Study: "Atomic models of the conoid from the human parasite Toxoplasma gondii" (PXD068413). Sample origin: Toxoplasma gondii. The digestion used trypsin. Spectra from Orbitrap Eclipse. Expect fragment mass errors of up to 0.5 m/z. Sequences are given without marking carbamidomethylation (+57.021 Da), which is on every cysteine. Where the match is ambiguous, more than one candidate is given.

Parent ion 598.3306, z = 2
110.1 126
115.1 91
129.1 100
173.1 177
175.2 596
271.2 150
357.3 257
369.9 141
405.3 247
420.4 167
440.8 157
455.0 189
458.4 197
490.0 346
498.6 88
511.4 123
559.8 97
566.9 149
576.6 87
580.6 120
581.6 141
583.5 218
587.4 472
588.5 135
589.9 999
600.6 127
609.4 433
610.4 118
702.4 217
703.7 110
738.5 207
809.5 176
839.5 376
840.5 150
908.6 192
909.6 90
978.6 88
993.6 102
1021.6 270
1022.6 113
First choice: SLRHDEAVLR (0.99)
Molecular formula: C50H86N18O16
Theoretical neutral mass: 1194.6469 Da
Matched intensity: 67%
Cleavages seen: 8 of 9
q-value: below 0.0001
Protein: Uncharacterized protein (TGME49_224700, S8F0H4)
Species: Toxoplasma gondii
Observed mass: 1194.647 Da
Residues the ladder does not order: S1-L2
Interpreted peaks: y1 at 175.2, y5 at 587.4, b5 at 609.4, y7 at 839.5, b9 at 1021.6, b3 at 357.3, b7++ at 405.3, y6 at 702.4, b6 at 738.5, y4 at 458.4, b8 at 908.6, b8++ at 455.0, a2 at 173.1, b7 at 809.5, y7++ at 420.4, y2-NH3 at 271.2, y7 M+1 at 840.5, b6++ at 369.9, y5 M+1 at 588.5, imm(H) at 110.1, b9++ at 511.4, b5 M+1 at 610.4, b9 M+1 at 1022.6, a9 at 993.6, b8 M+1 at 909.6, y8++ at 498.6, y8-NH3 at 978.6